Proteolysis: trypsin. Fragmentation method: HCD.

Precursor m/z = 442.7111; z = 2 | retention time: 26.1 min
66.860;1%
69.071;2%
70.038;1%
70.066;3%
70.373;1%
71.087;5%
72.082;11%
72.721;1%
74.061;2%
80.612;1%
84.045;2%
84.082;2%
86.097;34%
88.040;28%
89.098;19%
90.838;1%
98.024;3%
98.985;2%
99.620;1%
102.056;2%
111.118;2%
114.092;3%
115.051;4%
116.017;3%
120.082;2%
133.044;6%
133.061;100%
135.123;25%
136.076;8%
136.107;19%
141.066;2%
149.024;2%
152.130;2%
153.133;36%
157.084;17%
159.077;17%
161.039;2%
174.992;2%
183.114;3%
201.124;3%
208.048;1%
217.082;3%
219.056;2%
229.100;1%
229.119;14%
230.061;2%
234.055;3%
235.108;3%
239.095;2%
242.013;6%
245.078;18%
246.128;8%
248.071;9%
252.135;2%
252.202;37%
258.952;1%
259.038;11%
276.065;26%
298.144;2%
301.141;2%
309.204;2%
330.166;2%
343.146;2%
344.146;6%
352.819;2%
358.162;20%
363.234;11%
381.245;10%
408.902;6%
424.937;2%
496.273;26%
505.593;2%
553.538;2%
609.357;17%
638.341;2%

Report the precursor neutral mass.
Using (m/z − 1.00728) × 2, the mass is 883.408 Da.

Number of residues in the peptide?
The peptide is 7 residues long.

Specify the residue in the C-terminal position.
That is lysine (K).

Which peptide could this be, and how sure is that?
{"DC(cam)IDEVK(+6)": "99%"}

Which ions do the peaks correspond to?
153.133  y1 +K(+6)
252.202  y2 +V
381.245  y3 +E
496.273  y4 +D
609.357  y5 +I
276.065  b2 +DC(cam)
135.123  y1-H2O
136.107  y1-NH3
363.234  y3-H2O
88.040  a1
248.071  a2
201.124  internal ID-CO
217.082  internal DE-CO
229.119  internal ID
245.078  internal DE
344.146  internal DEV
358.162  internal IDE
72.082  imm. V
84.045  imm. E-H2O
86.097  imm. L/I
102.056  imm. E
133.044  imm. C(cam)

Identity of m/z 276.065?
You are looking at b2 at m/z 276.065, which corresponds to the first 2 residues (DC), charge 1+.

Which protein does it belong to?
Calcium-activated chloride channel regulator 4A (Clca4a, Q6Q473), residues 422 to 428 (other genes whose proteins hold it: 1).